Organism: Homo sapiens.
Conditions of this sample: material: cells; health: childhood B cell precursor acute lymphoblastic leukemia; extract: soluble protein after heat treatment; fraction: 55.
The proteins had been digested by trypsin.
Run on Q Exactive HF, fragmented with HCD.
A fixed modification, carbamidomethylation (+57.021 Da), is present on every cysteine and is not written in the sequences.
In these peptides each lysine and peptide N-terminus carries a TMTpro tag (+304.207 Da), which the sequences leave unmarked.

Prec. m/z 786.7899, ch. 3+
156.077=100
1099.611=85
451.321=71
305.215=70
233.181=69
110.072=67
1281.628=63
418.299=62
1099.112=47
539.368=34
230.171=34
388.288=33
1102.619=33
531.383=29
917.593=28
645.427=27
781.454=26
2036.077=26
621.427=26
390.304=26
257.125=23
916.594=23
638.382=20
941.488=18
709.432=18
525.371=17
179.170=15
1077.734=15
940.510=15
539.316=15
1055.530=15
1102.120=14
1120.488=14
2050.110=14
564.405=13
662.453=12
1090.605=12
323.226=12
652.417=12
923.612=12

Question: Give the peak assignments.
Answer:
451.321,y1 +K
564.405,y2 +L
621.427,y3 +G
781.454,y4 +C
941.488,y5 +C
1055.530,y6 +N
1281.628,y8 +PE
418.299,b1 +L
531.383,b2 +L
645.427,b3 +N
1077.734,b4 +K
539.368,b4++
652.417,b6++ +PE
709.432,b7++ +N
390.304,a1
305.215,whole tag

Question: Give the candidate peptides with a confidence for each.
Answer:
#1 LLNKPENCCGLK	0.99